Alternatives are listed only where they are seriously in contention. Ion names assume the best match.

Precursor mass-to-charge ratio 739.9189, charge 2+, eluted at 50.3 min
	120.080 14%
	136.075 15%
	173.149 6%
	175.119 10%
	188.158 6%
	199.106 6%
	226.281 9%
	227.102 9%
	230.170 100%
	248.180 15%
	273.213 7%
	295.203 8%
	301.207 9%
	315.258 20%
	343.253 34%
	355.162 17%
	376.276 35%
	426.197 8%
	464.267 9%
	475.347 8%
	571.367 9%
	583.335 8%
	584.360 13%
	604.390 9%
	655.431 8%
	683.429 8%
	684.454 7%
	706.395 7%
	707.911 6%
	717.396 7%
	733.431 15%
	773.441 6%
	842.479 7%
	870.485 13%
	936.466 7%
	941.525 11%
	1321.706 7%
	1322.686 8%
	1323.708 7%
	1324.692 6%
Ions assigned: y1 376.276, y4 773.441, b1 301.207, b2 464.267, b4 706.395, a1 273.213, Imm-F 120.080, Imm-Y 136.075, whole tag 230.170
Best candidate: (+229.16)-AYLESFYK(+229.16) - secure, 99%
Formula: C66[13C]8H109N11[15N]2O18
Calculated monoisotopic mass: 1477.8223 Da
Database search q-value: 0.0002
From protein: V-type proton ATPase subunit d 1 (ATP6V0D1, P61421)
Residues: 188-195
Observed mass: 1477.823 Da
Order taken from the database: L3-E4, S5-Y7

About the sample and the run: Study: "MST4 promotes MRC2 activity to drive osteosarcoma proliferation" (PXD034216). Biological source: Homo sapiens. Recorded for this sample: strain: SaOS-2; material: osteosarcoma cells; tmt mix: MST4 overexpression and empty vector control, three replicates each. The protease here was trypsin. Instrument used: Orbitrap Fusion. Fragmentation used: HCD.